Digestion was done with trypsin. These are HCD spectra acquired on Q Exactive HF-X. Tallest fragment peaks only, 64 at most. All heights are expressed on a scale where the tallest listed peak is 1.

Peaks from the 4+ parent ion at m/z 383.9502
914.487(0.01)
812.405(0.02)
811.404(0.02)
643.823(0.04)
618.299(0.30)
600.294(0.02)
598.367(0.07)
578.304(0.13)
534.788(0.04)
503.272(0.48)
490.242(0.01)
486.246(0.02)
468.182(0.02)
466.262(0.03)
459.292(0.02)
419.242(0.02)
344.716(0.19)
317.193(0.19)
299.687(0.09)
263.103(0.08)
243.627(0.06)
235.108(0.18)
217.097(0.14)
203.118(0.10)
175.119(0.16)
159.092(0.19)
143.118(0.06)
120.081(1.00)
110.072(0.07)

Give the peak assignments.
y1 +R at 175.119 | y3 +FP at 419.242 | y5++ +LR at 344.716 | y7++ +QD at 466.262 | y8++ +H at 534.788 | y9++ +S at 578.304 | y10++ +M at 643.823 | y7-NH3 at 914.487 | int SHQD at 468.182 | immonium H at 110.072 | immonium F at 120.081

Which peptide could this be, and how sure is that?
{"VFMSHQDLRFPR": 0.99}